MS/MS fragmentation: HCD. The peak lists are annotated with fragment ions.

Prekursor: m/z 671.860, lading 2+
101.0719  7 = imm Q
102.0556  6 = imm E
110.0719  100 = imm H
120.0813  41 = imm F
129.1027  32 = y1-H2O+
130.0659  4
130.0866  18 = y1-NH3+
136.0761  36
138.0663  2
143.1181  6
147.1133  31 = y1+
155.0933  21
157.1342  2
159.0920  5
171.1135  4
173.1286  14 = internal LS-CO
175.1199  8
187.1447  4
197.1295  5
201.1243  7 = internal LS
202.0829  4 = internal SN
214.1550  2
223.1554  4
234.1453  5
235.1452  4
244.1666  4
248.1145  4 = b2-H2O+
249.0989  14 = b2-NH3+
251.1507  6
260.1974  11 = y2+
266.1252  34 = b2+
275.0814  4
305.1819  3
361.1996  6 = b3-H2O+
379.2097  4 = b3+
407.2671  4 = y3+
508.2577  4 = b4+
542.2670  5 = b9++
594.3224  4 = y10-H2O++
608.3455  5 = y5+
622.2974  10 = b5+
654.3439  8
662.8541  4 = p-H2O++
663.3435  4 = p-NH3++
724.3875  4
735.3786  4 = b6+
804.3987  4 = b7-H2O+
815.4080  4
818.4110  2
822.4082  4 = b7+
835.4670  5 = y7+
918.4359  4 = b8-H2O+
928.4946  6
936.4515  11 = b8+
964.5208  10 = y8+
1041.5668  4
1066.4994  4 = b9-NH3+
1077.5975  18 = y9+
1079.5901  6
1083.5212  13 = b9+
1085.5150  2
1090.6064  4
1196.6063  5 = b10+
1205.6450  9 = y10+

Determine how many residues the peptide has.
11 residues.

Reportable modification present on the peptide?
No modifications to list.

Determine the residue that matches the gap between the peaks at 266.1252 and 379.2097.
The observed gap, 113.0845, agrees with the residue mass of leucine or isoleucine (L/I), 113.0841.

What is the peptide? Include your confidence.
HQLENLSNFIK
Probability correct: 99%

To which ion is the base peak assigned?
Identity of m/z 110.0719: imm H - the immonium ion of histidine.

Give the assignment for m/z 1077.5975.
m/z 1077.5975 is due to y9+, that is, the last 9 residues (LENLSNFIK), charge 1+.

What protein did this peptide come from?
Calponin-2 (CNN2, Q99439), residues 83 to 93.

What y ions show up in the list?
y1, y2, y3, y5, y7, y8, y9 and y10.